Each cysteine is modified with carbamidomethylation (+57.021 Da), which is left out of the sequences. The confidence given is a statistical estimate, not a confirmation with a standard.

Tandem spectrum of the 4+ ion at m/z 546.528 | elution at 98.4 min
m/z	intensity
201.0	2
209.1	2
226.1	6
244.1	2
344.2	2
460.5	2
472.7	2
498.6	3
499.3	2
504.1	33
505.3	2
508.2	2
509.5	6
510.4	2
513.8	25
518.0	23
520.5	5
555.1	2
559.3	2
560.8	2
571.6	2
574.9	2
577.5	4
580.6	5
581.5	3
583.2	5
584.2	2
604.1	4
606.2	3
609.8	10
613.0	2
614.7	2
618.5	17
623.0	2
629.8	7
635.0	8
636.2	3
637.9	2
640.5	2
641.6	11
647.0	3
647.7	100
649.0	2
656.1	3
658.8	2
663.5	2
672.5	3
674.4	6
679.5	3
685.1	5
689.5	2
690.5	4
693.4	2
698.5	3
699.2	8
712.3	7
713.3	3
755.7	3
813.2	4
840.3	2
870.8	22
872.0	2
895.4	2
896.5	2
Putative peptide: DKSLDDITRWLKENRYM (confident, 99%)
Elemental formula: C95H151N27O30S; Calculated mass: 2182.0841 Da; Protein: Aminopeptidase 1 (ape1, Q9USX1); Position in protein: 866-882; Measured neutral mass: 2182.083 Da; Order not shown by the fragments: D1-K2, S3-L4, T8-L11, N14-M17
Explained peaks:
201.0	2	unknown
209.1	2	unknown
226.1	6	unknown
244.1	2	unknown
344.2	2	unknown
460.5	2	unknown
472.7	2	unknown
498.6	3	unknown
499.3	2	unknown
504.1	33	y(11)³⁺
505.3	2	unknown
508.2	2	unknown
509.5	6	unknown
510.4	2	unknown
513.8	25	b(9)-H2O²⁺
518.0	23	unknown
520.5	5	unknown
555.1	2	unknown
559.3	2	unknown
560.8	2	unknown
571.6	2	unknown
574.9	2	unknown
577.5	4	unknown
580.6	5	unknown
581.5	3	unknown
583.2	5	y(4)
584.2	2	y(4) isotope
604.1	4	unknown
606.2	3	unknown
609.8	10	unknown
613.0	2	unknown
614.7	2	unknown
618.5	17	y(14)³⁺ or b(15)-H2O³⁺
623.0	2	unknown
629.8	7	unknown
635.0	8	unknown
636.2	3	unknown
637.9	2	unknown
640.5	2	unknown
641.6	11	y(15)-H2O³⁺
647.0	3	unknown
647.7	100	y(15)³⁺
649.0	2	unknown
656.1	3	unknown
658.8	2	unknown
663.5	2	unknown
672.5	3	unknown
674.4	6	b(6)
679.5	3	unknown
685.1	5	unknown
689.5	2	unknown
690.5	4	unknown
693.4	2	unknown
698.5	3	unknown
699.2	8	y(10)²⁺
712.3	7	y(5)
713.3	3	y(5) isotope
755.7	3	unknown
813.2	4	unknown
840.3	2	y(6)
870.8	22	y(13)²⁺
872.0	2	unknown
895.4	2	unknown
896.5	2	unknown

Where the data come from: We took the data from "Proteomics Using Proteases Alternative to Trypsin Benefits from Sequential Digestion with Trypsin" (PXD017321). The material is from Schizosaccharomyces pombe OY26. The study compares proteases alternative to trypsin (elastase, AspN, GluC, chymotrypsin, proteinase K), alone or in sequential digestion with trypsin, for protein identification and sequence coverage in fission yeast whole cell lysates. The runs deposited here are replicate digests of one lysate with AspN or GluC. Experimental condition: strain: oy26; material: whole cell lysate; extract: in-gel digest with AspN. Protease used: Asp-N. Spectra were recorded on LTQ Orbitrap Elite using CID fragmentation. Fragments were measured at unit resolution, so match them within 0.5 m/z.